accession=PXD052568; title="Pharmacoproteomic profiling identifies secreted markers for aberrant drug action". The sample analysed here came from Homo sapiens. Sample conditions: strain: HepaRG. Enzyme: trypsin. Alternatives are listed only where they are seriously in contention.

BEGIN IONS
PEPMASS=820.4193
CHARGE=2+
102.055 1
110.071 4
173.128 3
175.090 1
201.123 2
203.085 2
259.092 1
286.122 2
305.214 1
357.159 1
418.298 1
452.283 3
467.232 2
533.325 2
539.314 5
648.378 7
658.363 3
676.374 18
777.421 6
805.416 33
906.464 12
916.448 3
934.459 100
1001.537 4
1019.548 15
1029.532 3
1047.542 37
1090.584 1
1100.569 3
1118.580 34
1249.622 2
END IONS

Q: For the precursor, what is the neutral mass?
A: A neutral mass of 1638.824 Da follows from (m/z − 1.00728) × 2.

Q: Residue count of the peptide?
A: A total of 12 residues.

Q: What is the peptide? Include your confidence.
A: (tmtpro)-FSHEEIAMATVT - firm

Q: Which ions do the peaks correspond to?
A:
m/z 102.06: y1-H2O+
m/z 110.07: H immonium
m/z 175.09: internal AM-CO
m/z 201.12: y2-H2O+
m/z 203.09: internal AM
m/z 259.09: internal EE
m/z 305.21: tag ion
m/z 452.28: b1+
m/z 539.31: b2+
m/z 648.38: a3+
m/z 658.36: b3-H2O+
m/z 676.37: b3+
m/z 777.42: a4+
m/z 805.42: b4+
m/z 906.46: a5+
m/z 916.45: b5-H2O+
m/z 934.46: b5+
m/z 1019.55: a6+
m/z 1029.53: b6-H2O+
m/z 1047.54: b6+
m/z 1090.58: a7+
m/z 1100.57: b7-H2O+
m/z 1118.58: b7+
m/z 1249.62: b8+

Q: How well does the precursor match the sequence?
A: -0.5 ppm, based on a calculated m/z of 820.4197.

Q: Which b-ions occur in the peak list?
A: b1, b2, b3, b4, b5, b6, b7 and b8.